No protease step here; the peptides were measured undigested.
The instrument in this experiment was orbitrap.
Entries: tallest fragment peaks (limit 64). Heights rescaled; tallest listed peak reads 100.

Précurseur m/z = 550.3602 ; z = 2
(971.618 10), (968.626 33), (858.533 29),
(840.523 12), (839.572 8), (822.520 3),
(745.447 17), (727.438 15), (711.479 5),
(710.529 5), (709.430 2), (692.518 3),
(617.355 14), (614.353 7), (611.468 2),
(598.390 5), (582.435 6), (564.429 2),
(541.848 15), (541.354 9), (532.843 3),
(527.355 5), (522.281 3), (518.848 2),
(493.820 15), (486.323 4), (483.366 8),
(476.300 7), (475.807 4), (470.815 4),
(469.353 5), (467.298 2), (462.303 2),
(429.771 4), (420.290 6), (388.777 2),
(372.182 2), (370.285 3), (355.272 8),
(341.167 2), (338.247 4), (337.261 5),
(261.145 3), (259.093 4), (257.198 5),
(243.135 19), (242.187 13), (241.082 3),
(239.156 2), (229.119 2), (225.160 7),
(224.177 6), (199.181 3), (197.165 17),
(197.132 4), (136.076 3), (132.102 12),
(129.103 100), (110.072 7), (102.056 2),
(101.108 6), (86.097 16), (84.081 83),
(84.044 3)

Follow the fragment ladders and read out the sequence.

Charge 2+ and m/z 550.3602 put the neutral mass of the precursor at 1098.706 Da.

y-ion ladder, read starting at the C-terminus, from H2O plus a proton (19.018):
y1 132.102: +113.084 = L/I
y2 261.145: +129.043 = E
y(n) 617.355: +356.210 = an unread stretch
y(n) 745.447: +128.092 = K
y(n) 858.533: +113.086 = L/I
y(n) 971.618: +113.085 = L/I
Subtracting the last y ion from MH+: 128.10 = K

The b-ion series, read from the N-terminus, with a start of 1.007 (one proton):
b2 242.187: +241.180 = a mass that would fit K + L/I
b3 355.272: +113.085 = L/I
b4 483.366: +128.094 = K
b5 611.468: +128.102 = K
b6 710.529: +99.061 = V
b7 839.572: +129.043 = E
MH+ less water exceeds the last b ion by 242.13, corresponding to a mass that would fit E + L/I, or K + N

The peptide assignment is KLLKKVEEL, for which the calculated mass is 1098.701 Da. Telling L from I takes more than these masses.

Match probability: 99%
Peak labels: Imm-E-H2O (84.044); Imm-K-NH3 (84.081); Imm-L/I (86.097); a1 (101.108); Imm-E (102.056); y1 (132.102); b2-H2O (224.177); b2-NH3 (225.160); internal VE (229.119); internal EE-H2O (241.082); b2 (242.187); y2-H2O (243.135); internal KK (257.198); internal EE (259.093); y2 (261.145); b3-H2O (337.261); b3-NH3 (338.247); b3 (355.272); internal LKK (370.285); y3-H2O (372.182); b7²⁺ (420.290); y7²⁺ (429.771); internal LKKV (469.353); b8-H2O²⁺ (475.807); b8-NH3²⁺ (476.300); b4 (483.366); parent-H2O²⁺ (541.354); parent-NH3²⁺ (541.848); b5 (611.468); y5 (617.355); b6-H2O (692.518); b6 (710.529); y6-H2O (727.438); y6 (745.447); b7 (839.572); y7-H2O (840.523); y7 (858.533); y8 (971.618)